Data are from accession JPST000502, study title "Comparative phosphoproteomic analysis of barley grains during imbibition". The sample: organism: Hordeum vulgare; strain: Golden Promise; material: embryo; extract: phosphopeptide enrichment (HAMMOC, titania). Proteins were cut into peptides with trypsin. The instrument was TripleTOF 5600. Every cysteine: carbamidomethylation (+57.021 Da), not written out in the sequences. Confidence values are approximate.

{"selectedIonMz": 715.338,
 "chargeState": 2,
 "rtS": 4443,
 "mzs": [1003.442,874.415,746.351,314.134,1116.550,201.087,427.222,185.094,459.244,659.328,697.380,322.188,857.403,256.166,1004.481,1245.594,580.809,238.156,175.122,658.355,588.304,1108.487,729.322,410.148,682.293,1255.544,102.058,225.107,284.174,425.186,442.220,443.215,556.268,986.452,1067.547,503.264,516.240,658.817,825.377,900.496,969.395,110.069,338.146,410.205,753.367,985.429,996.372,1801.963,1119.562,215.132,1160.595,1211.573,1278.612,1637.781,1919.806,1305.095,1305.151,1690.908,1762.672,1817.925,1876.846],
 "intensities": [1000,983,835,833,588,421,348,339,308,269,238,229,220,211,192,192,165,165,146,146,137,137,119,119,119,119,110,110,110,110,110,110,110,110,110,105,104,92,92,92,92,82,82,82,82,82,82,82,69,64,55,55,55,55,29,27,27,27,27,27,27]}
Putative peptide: [Acetyl]-AAELEQSAEHFR
Confidence in the match: 99%
Also possible: none
Mods: acetylation on the N-terminus | Theoretical neutral mass: 1428.6634 Da | Precursor neutral mass: 1428.661 Da
Peak annotations: {"1003.442": "y8", "874.415": "y7", "746.351": "y6", "314.134": "b3", "1116.550": "y9", "201.087": "internal-AE", "427.222": "b4", "185.094": "b2", "459.244": "y3", "659.328": "y5", "322.188": "y2", "857.403": "y7-NH3", "1245.594": "y10", "175.122": "y1", "1108.487": "b10", "729.322": "y6-NH3", "1255.544": "b11", "442.220": "y3-NH3", "443.215": "internal-AELE", "556.268": "b5", "986.452": "y8-NH3", "658.817": "y11(2+)", "825.377": "b8-NH3", "110.069": "Imm-H", "338.146": "internal-AEH", "985.429": "y8-H2O"}